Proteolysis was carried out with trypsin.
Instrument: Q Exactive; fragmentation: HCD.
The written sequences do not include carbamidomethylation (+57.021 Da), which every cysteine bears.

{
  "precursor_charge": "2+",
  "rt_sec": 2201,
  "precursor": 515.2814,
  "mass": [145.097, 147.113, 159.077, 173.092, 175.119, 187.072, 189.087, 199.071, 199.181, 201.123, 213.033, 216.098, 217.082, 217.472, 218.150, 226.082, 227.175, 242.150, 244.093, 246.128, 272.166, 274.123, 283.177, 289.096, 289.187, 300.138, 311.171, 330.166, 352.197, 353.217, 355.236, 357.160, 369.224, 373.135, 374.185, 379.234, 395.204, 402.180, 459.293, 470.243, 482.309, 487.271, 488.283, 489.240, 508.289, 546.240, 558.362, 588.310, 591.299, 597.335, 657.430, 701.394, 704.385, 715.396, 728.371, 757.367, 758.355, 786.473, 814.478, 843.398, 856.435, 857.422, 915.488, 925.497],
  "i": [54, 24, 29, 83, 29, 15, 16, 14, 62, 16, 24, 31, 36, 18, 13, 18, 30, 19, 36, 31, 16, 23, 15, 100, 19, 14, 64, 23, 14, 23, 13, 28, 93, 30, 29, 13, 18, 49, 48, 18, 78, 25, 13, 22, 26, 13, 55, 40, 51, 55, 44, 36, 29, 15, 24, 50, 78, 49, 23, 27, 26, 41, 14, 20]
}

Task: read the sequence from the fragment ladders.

The neutral mass of the precursor (m/z 515.2814, 2+) is 1028.548 Da.

y series, C-terminal end first, starting from the mass of water plus a proton (19.018):
y1 147.113: +128.095 = K
y2 218.150: +71.037 = A
y3 289.187: +71.037 = A
y5 459.293: +170.106 = a gap, perhaps A + V, or G + L/I
y6 558.362: +99.069 = V
y7 657.430: +99.068 = V
y8 786.473: +129.043 = E
The gap from the last y ion to the whole peptide (MH+) is 243.08, which corresponds to a gap, perhaps D + Q, or E + N, or G + W

b ions: N-terminus first, starting mass one proton (1.007):
b2 244.093: +243.086 = a gap, perhaps D + Q, or E + N, or G + W
b3 373.135: +129.042 = E

Together the steps give [gap 243.086]EVV[gap 170.106]AAK, with each open stretch written as its mass.

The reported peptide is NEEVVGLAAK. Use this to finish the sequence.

- NE: calculated 243.086, observed 243.086
- GL: calculated 170.106, observed 170.106
Peptide mass: 1028.550 Da (calculated).

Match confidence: 99%
Peaks accounted for: {"y1": 147.113, "y2-NH3": 201.123, "a2": 216.098, "y2": 218.150, "b2-H2O": 226.082, "b2": 244.093, "y3": 289.187, "b3": 373.135, "y5": 459.293, "y6": 558.362, "y7": 657.430, "y8": 786.473}
Probable second peptide in the scan: TAVCDIPPR (2+, m/z 514.76): b2 173.092, y1 175.119, y3 369.224, y4 482.309, y5 597.335, y6 757.367, y7 856.435